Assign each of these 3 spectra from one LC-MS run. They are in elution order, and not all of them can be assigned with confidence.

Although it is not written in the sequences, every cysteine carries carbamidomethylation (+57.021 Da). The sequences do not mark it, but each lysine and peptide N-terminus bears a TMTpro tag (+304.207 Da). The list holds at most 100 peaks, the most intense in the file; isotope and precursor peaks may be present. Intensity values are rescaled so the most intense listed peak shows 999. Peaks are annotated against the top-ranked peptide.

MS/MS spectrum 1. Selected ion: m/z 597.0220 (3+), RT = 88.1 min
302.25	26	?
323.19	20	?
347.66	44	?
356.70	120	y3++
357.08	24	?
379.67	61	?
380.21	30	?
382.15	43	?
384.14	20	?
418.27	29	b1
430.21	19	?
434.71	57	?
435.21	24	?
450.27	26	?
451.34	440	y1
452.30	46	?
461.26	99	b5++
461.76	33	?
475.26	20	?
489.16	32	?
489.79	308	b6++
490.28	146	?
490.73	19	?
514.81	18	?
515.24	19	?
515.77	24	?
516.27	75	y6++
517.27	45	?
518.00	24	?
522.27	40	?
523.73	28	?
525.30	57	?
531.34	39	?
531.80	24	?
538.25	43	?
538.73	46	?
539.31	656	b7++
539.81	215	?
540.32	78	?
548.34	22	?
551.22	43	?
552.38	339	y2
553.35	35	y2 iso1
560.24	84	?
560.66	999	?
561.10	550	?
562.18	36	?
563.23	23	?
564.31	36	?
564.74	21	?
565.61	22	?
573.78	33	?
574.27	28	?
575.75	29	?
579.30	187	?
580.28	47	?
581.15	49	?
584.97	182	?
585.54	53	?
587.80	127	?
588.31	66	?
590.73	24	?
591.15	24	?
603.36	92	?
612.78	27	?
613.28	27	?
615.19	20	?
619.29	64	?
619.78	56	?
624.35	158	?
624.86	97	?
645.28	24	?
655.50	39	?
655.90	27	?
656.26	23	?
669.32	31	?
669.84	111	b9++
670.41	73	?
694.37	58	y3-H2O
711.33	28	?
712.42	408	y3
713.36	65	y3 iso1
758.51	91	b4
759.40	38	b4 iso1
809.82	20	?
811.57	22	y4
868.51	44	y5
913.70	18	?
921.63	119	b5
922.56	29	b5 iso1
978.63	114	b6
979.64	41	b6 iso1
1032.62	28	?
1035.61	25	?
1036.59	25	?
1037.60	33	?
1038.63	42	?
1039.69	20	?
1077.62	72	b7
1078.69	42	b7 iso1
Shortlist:
1. LVQLYGVCTK (99%)
Calculated mass: 1788.0465 Da
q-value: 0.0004
Species: Homo sapiens
Precursor neutral mass: 1788.044 Da

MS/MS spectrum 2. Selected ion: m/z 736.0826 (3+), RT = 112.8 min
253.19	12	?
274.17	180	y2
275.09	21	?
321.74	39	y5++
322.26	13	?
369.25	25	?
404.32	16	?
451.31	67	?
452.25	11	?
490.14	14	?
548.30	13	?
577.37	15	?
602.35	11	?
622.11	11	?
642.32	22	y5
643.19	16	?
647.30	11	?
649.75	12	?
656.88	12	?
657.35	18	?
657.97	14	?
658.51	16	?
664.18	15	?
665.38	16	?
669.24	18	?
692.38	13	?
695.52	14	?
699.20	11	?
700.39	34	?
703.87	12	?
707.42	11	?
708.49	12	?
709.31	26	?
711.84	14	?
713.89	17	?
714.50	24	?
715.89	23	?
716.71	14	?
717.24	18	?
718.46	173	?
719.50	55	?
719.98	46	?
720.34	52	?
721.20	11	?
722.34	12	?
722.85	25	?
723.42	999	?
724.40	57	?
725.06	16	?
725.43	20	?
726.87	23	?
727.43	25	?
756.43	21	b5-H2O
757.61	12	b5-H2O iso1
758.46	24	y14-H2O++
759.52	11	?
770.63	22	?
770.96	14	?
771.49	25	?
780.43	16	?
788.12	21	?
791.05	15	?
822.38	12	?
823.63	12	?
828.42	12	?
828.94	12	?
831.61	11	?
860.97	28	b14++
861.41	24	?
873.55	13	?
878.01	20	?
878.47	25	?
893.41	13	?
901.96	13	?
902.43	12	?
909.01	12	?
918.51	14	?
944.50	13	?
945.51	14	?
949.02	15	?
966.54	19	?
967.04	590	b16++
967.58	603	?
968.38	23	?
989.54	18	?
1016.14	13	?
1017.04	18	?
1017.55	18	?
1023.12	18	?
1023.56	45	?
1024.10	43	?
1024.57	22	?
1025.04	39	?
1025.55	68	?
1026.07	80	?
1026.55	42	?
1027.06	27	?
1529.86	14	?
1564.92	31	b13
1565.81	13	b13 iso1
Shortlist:
1. VVVATVAFGMGLDRPDVR (80%)
2. something else (20%)
Precursor neutral mass: 2205.226 Da

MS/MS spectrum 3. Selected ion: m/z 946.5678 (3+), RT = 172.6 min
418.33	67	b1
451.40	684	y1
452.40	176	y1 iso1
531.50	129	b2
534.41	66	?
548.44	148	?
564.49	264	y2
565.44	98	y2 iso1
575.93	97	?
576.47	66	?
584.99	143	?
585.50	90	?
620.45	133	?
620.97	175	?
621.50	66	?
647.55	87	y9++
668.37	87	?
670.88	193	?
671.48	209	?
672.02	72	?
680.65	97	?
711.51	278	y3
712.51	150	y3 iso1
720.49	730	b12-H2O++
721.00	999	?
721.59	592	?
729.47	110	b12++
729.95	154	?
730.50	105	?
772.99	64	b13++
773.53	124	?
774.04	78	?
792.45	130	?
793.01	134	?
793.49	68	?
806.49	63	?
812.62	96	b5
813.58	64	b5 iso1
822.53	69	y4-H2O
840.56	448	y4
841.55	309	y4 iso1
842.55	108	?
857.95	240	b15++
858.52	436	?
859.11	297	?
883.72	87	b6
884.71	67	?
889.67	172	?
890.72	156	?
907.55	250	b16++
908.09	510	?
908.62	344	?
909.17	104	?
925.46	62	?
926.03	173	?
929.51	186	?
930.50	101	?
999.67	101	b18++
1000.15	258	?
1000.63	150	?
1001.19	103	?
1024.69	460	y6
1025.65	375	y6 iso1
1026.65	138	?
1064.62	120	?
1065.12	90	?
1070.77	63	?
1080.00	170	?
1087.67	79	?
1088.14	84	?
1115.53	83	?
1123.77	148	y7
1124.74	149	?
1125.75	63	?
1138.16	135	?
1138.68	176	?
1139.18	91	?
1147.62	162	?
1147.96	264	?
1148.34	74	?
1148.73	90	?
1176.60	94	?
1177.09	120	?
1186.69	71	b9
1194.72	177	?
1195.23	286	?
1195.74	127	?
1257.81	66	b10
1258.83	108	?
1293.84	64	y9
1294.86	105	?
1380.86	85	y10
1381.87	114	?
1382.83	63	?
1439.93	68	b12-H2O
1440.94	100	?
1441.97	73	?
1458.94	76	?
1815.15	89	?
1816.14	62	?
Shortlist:
1. IIPAIATTTATVSGLVALEM[Oxidation]IK (90%)
Calculated mass: 2836.6844 Da
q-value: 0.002
Species: Homo sapiens
Precursor neutral mass: 2836.682 Da

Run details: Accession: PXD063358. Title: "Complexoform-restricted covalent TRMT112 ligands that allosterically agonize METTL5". Sample organism: Homo sapiens. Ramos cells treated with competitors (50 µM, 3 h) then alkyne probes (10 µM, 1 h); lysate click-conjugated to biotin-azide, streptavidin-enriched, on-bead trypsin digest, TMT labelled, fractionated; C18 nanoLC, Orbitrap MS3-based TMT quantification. Conditions of this sample: strain: Ramos; material: cells; extract: streptavidin enrichment of probe-labelled proteins (protein-directed ABPP); method: TMT multiplex, MS3, Orbitrap; multiplexed conditions: DMSO or competitors FWG-1A, FWG-1B, FWG-2A, FWG-2B (50 µM, 3 h) followed by alkyne probes FWG-3A, FWG-3B, FWG-4A, FWG-4B (10 µM, 1 h); fraction: 01. The peptides result from digestion with trypsin. Spectra were acquired by CID fragmentation. Expect fragment mass errors of up to 0.5 m/z.